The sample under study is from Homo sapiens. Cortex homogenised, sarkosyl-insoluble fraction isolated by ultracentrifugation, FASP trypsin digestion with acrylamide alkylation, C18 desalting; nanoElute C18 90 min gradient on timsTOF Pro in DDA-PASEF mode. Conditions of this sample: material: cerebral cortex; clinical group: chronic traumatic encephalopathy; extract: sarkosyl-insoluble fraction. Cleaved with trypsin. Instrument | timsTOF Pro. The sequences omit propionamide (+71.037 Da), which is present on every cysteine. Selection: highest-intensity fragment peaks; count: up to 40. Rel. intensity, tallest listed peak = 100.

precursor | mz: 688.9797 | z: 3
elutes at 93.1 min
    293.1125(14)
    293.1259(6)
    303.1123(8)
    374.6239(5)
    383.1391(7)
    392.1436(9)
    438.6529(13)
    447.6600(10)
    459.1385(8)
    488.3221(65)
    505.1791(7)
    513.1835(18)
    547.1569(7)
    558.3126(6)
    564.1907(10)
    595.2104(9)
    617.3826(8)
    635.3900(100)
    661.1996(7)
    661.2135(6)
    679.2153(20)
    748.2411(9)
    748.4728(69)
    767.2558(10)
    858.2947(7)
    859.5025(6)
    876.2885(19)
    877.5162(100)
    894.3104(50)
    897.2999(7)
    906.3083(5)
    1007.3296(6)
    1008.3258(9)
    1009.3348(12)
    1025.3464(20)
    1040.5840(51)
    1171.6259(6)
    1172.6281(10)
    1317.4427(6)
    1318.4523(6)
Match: CQCSDSQMYEIFSIIR, very strong, 99%
Modified residues: only the fixed ones
Chemical formula: C87H137N23O29S3
Bond coverage: 9 of 15
Taxon: Homo sapiens
Observed mass: 2063.917 Da
Order not fixed by the main ion series: C1-Q2, C3-S4, S6-Q7, S13-R16
Fragment matches: 488.3221 -> y4; 635.3900 -> y5 +F; 748.4728 -> y6 +I; 877.5162 -> y7 +E; 1040.5840 -> y8 +Y; 1171.6259 -> y9 +M; 303.1123 -> b2 +CQ; 564.1907 -> b4 +CS; 679.2153 -> b5 +D; 894.3104 -> b7 +SQ; 1025.3464 -> b8 +M; 1317.4427 -> b10 +YE; 617.3826 -> y5-18; 859.5025 -> y7-18; 547.1569 -> b4-17; 661.2135 -> b5-18; 748.2411 -> b6-18; 876.2885 -> b7-18; 1007.3296 -> b8-18; 1008.3258 -> b8-17; 293.1125 -> int. YE; 1318.4523 -> b10 isotope